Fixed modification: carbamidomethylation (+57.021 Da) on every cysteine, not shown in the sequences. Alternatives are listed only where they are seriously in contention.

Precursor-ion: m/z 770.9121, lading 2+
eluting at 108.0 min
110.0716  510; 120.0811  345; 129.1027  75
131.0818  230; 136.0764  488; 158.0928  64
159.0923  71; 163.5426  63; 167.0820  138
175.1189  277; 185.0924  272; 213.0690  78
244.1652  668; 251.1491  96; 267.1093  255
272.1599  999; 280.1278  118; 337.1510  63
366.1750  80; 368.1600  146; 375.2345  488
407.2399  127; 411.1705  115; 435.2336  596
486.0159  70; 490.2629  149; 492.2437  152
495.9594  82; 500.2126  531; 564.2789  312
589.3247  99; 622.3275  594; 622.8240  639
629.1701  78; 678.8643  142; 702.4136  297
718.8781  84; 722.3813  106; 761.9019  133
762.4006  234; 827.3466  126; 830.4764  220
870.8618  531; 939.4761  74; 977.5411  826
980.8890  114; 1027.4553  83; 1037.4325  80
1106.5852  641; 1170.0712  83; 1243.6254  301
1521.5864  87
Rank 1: PSLHEFQLVDLSR
Est. probability: 99%
Other candidates: none close
Mods: none; Elemental formula: C69H109N19O21; Theoretical neutral mass: 1539.8045 Da; Mass error: +3.3 ppm; Intensity explained: 59%; Cleavages seen: 11 of 12; Source protein: Basement membrane-specific heparan sulfate proteoglycan core protein (HSPG2, P98160); Species: Homo sapiens; Order not fixed by the main ion series: L11-S12
Fragment annotation: 175.1189 -> y1, 375.2345 -> y3, 490.2629 -> y4, 589.3247 -> y5, 702.4136 -> y6, 830.4764 -> y7, 977.5411 -> y8, 1106.5852 -> y9, 1243.6254 -> y10, 622.3275 -> y10++, 678.8643 -> y11++, 722.3813 -> y12++, 185.0924 -> b2, 435.2336 -> b4, 564.2789 -> b5, 158.0928 -> y1-NH3, 167.0820 -> b2-H2O, 407.2399 -> a4, 761.9019 -> parent-H2O++, 762.4006 -> parent-NH3++, 251.1491 -> internal LH, 267.1093 -> internal HE, 110.0716 -> Imm-H, 120.0811 -> Imm-F, 622.8240 -> y10++ iso1

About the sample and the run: The sample was taken from Homo sapiens. Conditions of this sample: strain: OVCAR433; material: exosomes from cell culture; health: epithelial ovarian cancer; method: Q Exactive LC-MS/MS. Fragmentation type: HCD.